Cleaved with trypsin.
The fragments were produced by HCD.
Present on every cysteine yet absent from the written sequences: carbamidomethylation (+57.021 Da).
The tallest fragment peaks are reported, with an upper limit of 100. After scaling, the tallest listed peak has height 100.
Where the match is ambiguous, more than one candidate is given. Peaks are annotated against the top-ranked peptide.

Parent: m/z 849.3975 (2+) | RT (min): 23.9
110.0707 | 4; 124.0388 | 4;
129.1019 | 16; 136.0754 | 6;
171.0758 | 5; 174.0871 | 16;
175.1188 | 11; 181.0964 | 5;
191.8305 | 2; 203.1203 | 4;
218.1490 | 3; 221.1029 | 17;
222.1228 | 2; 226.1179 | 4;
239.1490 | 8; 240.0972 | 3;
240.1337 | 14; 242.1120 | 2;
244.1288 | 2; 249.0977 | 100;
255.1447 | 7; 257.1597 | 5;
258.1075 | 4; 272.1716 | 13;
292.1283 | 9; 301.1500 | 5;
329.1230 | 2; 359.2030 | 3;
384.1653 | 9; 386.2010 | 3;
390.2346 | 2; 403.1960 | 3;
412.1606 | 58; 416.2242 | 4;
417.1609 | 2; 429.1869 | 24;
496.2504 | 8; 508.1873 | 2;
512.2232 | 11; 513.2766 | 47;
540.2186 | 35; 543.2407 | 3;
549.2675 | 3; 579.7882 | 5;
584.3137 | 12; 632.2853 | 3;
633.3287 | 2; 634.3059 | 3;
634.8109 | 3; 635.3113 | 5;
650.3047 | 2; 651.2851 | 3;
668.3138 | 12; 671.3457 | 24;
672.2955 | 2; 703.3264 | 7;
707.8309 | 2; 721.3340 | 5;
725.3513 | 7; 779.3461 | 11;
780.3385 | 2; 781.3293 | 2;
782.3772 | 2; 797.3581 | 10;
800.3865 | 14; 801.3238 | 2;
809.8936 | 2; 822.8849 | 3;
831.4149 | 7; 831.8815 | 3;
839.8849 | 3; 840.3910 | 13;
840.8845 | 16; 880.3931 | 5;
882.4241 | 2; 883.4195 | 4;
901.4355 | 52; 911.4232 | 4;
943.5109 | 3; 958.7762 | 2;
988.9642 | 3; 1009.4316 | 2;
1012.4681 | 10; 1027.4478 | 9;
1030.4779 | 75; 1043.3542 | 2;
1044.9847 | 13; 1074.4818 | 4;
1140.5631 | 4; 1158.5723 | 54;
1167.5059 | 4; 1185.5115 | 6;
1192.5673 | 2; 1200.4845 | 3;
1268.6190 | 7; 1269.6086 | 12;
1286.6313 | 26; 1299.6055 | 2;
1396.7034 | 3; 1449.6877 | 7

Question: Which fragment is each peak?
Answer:
m/z 175.12: y1 +R
m/z 272.17: y2 +P
m/z 359.20: y3 +S
m/z 416.22: y4 +G
m/z 513.28: y5 +P
m/z 584.31: y6 +A
m/z 671.35: y7 +S
m/z 800.39: y8 +E
m/z 901.44: y9 +T
m/z 1030.48: y10 +E
m/z 1158.57: y11 +K
m/z 579.79: y11^2
m/z 1286.63: y12 +Q
m/z 1449.69: y13 +Y
m/z 725.35: y13^2
m/z 249.10: b2 +(pyro)-QH
m/z 412.16: b3 +Y
m/z 540.22: b4 +Q
m/z 668.31: b5 +K
m/z 797.36: b6 +E
m/z 1027.45: b8 +TE
m/z 1185.51: b10 +SA
m/z 255.14: y2-NH3
m/z 496.25: y5-NH3
m/z 782.38: y8-H2O
m/z 883.42: y9-H2O
m/z 1012.47: y10-H2O
m/z 1140.56: y11-H2O
m/z 1268.62: y12-H2O
m/z 1269.61: y12-NH3
m/z 634.81: y12-H2O^2
m/z 635.31: y12-NH3^2
m/z 650.30: b5-H2O
m/z 651.29: b5-NH3
m/z 779.35: b6-H2O
m/z 880.39: b7-H2O
m/z 1009.43: b8-H2O
m/z 1167.51: b10-H2O
m/z 221.10: a2
m/z 384.17: a3
m/z 512.22: a4
m/z 840.39: parent-H2O^2
m/z 840.88: parent-NH3^2
m/z 226.12: int(APG)
m/z 242.11: int(PGS)
m/z 257.16: int(QK)
m/z 292.13: int(YQ)
m/z 386.20: int(QKE)
m/z 429.19: int(HYQ)
m/z 549.27: int(YQKE)
m/z 110.07: H immonium
m/z 136.08: Y immonium

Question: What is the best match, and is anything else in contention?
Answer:
1. (pyro)-QHYQKETESAPGSPR, high